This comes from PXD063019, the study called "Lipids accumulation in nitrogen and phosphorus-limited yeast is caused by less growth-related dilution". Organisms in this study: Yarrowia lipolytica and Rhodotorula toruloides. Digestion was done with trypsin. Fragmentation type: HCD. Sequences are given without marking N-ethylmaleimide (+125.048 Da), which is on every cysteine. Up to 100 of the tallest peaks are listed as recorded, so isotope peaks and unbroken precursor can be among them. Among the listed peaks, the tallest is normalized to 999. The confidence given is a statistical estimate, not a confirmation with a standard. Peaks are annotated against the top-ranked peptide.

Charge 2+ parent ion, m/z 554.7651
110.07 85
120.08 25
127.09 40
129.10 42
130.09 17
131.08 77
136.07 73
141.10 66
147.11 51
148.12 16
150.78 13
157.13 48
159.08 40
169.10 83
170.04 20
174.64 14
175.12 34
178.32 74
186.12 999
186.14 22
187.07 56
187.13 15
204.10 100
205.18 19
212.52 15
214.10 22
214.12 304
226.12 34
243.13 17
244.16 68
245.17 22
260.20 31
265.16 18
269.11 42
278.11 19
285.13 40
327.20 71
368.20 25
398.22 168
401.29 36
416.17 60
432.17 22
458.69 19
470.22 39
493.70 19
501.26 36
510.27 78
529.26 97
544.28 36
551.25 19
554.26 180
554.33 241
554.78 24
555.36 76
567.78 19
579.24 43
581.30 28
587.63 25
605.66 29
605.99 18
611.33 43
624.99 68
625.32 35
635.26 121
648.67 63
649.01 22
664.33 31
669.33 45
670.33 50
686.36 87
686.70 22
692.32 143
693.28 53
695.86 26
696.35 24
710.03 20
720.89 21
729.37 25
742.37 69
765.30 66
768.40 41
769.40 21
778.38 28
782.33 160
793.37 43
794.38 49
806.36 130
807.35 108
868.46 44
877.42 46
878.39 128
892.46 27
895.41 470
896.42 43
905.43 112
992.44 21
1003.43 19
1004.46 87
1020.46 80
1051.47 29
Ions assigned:
204.10	y2 +NA
635.26	y5 +HMY
782.33	y6 +F
895.41	y7 +I
214.12	b2 +NV
327.20	b3 +I
611.33	b5 +FH
742.37	b6 +M
905.43	b7 +Y
187.07	y2-NH3
765.30	y6-NH3
878.39	y7-NH3
186.12	a2
269.11	internal HM
278.11	internal YN
285.13	internal FH
398.22	internal IFH
416.17	internal FHM
432.17	internal HMY
529.26	internal IFHM
579.24	internal FHMY
110.07	immonium H
120.08	immonium F
136.07	immonium Y
187.13	a2 isotope
896.42	y7 isotope
Matches:
  NVIFHMYNA | 99%
Mods: none
Monoisotopic mass: 1107.5172 Da
Error: -1.4 ppm
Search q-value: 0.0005